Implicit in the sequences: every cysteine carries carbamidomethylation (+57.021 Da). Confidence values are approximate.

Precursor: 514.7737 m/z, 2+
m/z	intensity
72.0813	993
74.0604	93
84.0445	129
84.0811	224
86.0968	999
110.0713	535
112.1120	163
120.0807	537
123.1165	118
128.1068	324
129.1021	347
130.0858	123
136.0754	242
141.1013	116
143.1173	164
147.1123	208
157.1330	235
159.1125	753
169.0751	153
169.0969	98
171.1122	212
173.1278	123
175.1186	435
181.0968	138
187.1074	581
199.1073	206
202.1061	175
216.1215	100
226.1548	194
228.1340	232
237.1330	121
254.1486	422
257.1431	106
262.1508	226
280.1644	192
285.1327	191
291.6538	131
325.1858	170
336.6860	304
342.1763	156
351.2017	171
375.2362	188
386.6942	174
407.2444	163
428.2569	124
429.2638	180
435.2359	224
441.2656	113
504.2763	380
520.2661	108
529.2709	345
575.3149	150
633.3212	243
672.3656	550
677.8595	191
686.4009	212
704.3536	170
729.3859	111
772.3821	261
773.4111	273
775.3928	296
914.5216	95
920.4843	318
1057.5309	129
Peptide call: [Delta:H(2)C(2)]-INAAEIESR
Estimated confidence: high
Modified residues: an acetaldehyde adduct on the N-terminus; Theoretical neutral mass: 1027.5298 Da; Explained intensity: 24%; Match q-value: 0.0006; Source protein: Tyrosine-protein phosphatase non-receptor type 11 (Ptpn11, P35235); Location: 221-229; Neutral mass: 1027.533 Da; Residues whose order the peaks leave open: I1-N2, I6-E7
Fragment assignments:
- imm(E-H2O), 84.0445
- imm(L/I), 86.0968
- a1, 112.1120
- y1, 175.1186
- a2, 226.1548
- b2, 254.1486
- y2, 262.1508
- b3, 325.1858
- y4, 504.2763
- y5, 633.3212
- y6, 704.3536
- y7, 775.3928

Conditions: Taxonomy: Mus musculus. The sample: strain: C57BL/6; material: jejunum enterocytes. Enzymatic digestion was performed using trypsin. Fragmentation was carried out by HCD.